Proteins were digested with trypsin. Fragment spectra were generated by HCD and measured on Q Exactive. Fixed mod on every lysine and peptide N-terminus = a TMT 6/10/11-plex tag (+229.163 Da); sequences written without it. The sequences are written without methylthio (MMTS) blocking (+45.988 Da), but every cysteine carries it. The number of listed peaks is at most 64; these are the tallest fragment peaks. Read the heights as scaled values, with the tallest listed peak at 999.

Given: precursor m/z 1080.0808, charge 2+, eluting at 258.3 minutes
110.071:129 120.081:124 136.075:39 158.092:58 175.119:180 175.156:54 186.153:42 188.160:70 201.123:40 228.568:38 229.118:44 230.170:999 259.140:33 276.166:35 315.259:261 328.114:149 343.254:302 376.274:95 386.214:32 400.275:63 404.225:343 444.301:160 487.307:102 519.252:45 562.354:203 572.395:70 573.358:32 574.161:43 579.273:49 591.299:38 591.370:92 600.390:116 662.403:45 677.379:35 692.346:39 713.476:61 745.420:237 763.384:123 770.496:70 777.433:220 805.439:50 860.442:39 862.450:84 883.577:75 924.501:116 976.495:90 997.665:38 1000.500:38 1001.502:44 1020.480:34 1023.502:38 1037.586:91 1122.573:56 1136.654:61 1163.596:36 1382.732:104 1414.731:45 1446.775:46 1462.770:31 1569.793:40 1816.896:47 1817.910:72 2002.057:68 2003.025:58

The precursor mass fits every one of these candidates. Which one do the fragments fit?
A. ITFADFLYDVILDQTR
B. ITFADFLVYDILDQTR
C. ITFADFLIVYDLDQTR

B - ITFADFLVYDILDQTR. b and y ions that find a matching peak: 16 for A, 19 for B and 14 for C.

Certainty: 99%
Labelled peaks:
y1 175.119
y2 276.166
y3 404.225
y4 519.252
y6 745.420
y7 860.442
y8 1023.502
y9 1122.573
y11 1382.732
y15 1816.896
b1 343.254
b2 444.301
b3 591.370
b4 662.403
b5 777.433
b6 924.501
b7 1037.586
b8 1136.654
b10 1414.731
y1-NH3 158.092
y2-NH3 259.140
y3-H2O 386.214
b3-H2O 573.358
a1 315.259
int. DI-CO 201.123
int. DI 229.118
imm. F 120.081
imm. Y 136.075
whole tag 230.170
y15 iso1 1817.910